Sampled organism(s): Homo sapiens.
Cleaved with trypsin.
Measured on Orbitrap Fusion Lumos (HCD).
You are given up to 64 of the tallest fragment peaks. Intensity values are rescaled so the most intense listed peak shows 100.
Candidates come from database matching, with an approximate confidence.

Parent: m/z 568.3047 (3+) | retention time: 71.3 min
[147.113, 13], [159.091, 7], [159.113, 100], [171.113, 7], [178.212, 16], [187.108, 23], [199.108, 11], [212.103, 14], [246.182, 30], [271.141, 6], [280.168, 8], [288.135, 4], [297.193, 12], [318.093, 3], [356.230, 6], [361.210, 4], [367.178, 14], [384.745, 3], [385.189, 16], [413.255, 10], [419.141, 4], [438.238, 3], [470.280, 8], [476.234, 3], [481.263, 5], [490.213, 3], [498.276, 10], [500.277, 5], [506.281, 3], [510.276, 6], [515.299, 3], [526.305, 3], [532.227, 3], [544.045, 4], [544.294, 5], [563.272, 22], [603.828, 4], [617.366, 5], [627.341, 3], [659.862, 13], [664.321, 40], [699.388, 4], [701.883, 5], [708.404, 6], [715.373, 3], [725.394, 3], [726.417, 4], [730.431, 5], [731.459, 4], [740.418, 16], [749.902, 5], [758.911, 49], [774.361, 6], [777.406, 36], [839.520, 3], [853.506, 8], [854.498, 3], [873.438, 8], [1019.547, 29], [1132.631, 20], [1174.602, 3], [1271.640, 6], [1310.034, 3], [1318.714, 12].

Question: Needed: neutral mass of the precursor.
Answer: Using (m/z − 1.00728) × 3, the mass is 1701.892 Da.

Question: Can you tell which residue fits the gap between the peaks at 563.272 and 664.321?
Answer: Observed 101.049, residue mass 101.048, matched to threonine (T).

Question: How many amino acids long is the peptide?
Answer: Residues: 14.

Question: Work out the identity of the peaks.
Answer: y1 +K = 147.113, y2 +V = 246.182, y3 +D = 361.210, y5 +SD = 563.272, y6 +T = 664.321, y7 +L = 777.406, y8 +K(+114.04) = 1019.547, y8++ = 510.276, y9 +L = 1132.631, y10 +W = 1318.714, y10++ = 659.862, y12++ +PT = 758.911, b2 +SV = 187.108, y12-H2O++ = 749.902, a2 = 159.113, internal PT-CO = 171.113, internal PT = 199.108, internal TW = 288.135, internal LK(+114.04) = 356.230, internal PTW-H2O = 367.178, internal PTW = 385.189, internal PTWL = 498.276, internal PTWLK(+114.04) = 740.418, internal PTWLK(+114.04)L = 853.506, W immonium = 159.091

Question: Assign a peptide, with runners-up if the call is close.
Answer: SVPTWLK(+114.04)LTSDDVK
Probability correct: 0.99
Other possibilities: n/a

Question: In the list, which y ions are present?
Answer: y1, y2, y3, y5, y6, y7, y8, y9, y10 and y12.

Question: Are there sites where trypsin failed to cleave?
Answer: No missed cleavages.

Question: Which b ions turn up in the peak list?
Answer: b2.

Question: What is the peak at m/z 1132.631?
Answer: You are looking at y9 at m/z 1132.631, which corresponds to the last 9 residues (LKLTSDDVK), charge 1+.